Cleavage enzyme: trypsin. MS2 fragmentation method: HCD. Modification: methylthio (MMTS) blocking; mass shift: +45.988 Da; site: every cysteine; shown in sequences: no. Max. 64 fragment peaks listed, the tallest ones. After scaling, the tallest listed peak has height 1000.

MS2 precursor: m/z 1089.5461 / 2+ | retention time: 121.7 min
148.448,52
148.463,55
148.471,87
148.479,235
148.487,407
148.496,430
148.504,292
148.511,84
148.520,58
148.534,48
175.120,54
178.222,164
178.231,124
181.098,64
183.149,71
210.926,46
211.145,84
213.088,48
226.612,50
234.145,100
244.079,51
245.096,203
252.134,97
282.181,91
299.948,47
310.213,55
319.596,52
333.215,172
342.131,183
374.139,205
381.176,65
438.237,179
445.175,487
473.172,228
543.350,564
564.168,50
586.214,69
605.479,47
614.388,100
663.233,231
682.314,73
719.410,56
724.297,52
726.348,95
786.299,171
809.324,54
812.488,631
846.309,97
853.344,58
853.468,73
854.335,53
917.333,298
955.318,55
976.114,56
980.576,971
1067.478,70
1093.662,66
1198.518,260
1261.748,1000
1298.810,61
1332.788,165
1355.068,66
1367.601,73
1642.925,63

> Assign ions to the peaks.
y13 (1261.748); y10 (980.576); y8 (812.488); y5 (543.350); a4 (445.175); b8 (917.333); b11 (1198.518); b4 (473.172); internal EPM[Oxidation] (374.139); internal PM[Oxidation] (245.096); internal PDE (342.131); internal PAPTA (438.237); y3 (333.215); y14 (1332.788); y2 (234.145); y6 (614.388); b7 (846.309); internal PAL (282.181); internal LP (211.145); y17^2 (853.468); internal LP-CO (183.149); internal PDEPM[Oxidation] (586.214); y11 (1093.662); b8-CH4SO (853.344); internal PIV (310.213); internal PD (213.088)

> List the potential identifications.
MPDEPM[Oxidation]EAPALPAPTAPIVSK (strong); M[Oxidation]PDEPMEAPALPAPTAPIVSK (very weak)
Too few site-determining ions to place the modification firmly.

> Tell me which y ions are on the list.
y2, y3, y5, y6, y8, y10, y11, y13, y14 and y17.

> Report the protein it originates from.
Bromodomain-containing protein 3 (Brd3, Q8K2F0), residues 414 to 434.